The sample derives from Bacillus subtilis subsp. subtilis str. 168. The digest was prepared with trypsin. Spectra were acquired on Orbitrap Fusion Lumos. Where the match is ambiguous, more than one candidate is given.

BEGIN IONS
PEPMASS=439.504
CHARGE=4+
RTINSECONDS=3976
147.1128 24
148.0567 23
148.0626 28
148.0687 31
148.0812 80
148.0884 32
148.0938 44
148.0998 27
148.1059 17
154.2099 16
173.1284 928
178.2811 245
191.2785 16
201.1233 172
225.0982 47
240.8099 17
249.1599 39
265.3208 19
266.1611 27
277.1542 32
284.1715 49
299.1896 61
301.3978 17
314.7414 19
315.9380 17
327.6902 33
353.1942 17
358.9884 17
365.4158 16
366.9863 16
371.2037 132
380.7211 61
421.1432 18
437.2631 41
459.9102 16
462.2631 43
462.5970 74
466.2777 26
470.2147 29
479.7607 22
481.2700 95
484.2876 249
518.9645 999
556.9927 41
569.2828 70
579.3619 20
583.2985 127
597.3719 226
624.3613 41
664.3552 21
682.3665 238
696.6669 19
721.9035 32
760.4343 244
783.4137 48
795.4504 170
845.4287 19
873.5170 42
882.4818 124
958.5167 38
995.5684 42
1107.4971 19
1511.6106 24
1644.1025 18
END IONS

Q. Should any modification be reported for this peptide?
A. Modifications to report: none.

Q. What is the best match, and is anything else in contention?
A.
1) SIIGHGFAVIYLISHK, 99%

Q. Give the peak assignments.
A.
  518.96 y14^3
  173.13 a2
  484.29 y4
  760.43 y6
  597.37 y5
  201.12 b2
  371.20 y3
  882.48 b9
  481.27 y13^3
  380.72 y6^2
  299.19 y5^2
  284.17 y2
  783.41 b8
  225.10 int. SH
  462.26 y12^3
  873.52 y7
  995.57 b10
  624.36 y11^2
  437.26 y7^2
  249.16 int. IY-CO
  277.15 int. IY
  266.16 y2-H2O
  466.28 y4-H2O
  147.11 y1
  579.36 y5-H2O
  353.19 y3-H2O

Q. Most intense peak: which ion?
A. That peak, m/z 518.9645, is y14^3: the last 14 residues (IGHGFAVIYLISHK), charge 3+.